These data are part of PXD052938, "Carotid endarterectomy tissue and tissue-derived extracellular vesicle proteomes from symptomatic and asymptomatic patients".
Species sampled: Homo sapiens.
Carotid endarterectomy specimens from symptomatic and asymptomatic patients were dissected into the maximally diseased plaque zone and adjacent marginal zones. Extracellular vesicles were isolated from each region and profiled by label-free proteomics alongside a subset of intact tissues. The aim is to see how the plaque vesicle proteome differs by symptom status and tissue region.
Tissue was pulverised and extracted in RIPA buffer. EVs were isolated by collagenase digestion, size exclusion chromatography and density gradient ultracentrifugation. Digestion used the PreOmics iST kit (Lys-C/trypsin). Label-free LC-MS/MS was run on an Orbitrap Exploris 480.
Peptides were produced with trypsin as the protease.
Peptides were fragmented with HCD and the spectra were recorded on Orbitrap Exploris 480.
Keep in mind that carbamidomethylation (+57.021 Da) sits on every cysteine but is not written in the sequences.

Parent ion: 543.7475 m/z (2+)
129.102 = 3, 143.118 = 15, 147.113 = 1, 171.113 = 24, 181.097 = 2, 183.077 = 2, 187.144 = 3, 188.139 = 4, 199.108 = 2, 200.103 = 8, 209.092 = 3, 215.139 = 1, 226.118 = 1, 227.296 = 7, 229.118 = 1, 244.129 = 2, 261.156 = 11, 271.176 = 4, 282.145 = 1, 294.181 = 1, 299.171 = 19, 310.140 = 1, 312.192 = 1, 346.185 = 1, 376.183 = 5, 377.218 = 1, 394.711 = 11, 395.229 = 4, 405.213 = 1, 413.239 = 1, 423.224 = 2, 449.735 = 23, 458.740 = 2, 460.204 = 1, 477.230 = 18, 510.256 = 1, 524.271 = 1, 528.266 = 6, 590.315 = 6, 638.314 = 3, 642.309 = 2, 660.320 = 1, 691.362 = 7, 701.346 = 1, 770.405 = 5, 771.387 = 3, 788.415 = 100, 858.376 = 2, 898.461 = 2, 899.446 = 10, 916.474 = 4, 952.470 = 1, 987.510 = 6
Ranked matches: unidentified
Measured neutral mass: 1085.480 Da